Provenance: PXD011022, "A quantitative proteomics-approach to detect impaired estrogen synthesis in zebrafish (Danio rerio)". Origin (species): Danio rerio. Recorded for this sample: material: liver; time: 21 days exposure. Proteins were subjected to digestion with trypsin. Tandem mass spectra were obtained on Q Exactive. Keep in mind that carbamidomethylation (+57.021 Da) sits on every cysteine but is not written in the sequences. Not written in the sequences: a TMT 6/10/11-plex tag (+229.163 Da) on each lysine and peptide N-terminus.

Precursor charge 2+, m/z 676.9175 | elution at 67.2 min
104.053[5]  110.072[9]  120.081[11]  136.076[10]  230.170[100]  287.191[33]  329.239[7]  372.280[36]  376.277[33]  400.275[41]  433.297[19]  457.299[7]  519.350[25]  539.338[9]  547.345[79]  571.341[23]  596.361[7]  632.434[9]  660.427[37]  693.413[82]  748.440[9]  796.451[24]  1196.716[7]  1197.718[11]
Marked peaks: y1 376.277 | y2 539.338 | y3 596.361 | y4 693.413 | b1 287.191 | b2 400.275 | b3 547.345 | b4 660.427 | a2 372.280 | a3 519.350 | a4 632.434 | immonium F 120.081 | immonium Y 136.076 | cleaved tag 230.170
Likeliest peptide: GLFLPGYK (99%)
Modified residues: only the fixed ones
Monoisotopic mass: 1351.8270 Da
Mass error: -4.8 ppm
Backbone bonds with an ion: 7 of 7